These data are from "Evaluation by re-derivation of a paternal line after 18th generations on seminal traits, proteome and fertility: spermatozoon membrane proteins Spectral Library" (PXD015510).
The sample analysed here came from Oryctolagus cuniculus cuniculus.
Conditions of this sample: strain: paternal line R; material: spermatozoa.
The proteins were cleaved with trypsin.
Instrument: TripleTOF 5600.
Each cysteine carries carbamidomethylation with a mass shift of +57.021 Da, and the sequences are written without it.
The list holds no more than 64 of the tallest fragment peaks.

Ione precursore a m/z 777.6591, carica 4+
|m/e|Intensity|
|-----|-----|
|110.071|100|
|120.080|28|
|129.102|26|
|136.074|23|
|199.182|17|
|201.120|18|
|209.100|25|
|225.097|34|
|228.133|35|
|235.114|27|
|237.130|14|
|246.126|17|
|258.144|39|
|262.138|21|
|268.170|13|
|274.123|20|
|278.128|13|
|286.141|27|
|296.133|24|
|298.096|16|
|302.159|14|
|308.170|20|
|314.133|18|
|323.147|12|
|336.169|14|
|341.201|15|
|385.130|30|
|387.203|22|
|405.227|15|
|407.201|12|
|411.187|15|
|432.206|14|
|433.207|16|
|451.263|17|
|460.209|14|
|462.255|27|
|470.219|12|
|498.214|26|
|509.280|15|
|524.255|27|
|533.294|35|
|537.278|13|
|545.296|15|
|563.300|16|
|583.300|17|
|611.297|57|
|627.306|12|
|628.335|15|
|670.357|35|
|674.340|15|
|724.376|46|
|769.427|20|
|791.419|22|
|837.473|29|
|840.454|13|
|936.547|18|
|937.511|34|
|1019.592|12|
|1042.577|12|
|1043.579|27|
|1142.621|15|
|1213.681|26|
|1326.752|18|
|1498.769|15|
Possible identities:
  LLSHCLLVTLANHHPSEFTPAVHASLDK	90%
Mods: only the fixed ones | Formula: C139H219N39O40S | Calculated mass: 3106.6022 Da | Precursor error: +1.6 ppm | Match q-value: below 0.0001 | Neutral mass: 3106.607 Da | Residues whose order the peaks leave open: L1-H4, T9-H14, P15-T19, S25-L26, D27-K28
Explained peaks:
imm(H) 110.071
imm(F) 120.080
y1-H2O 129.102
a2 199.182
y5-H2O 2+ 258.144
y2 262.138
HAS internal 296.133
AVH internal 308.170
PSE internal 314.133
ANH internal 323.147
SHC internal 385.130
PAVH internal 405.227
b4 451.263
ANHH internal 460.209
y4 462.255
LSHC internal 498.214
y5 533.294
a5 583.300
b5 611.297
y6 670.357
b6 724.376
y7 769.427
b7 837.473
y8 840.454
b8 936.547
y9 937.511
y14 1498.769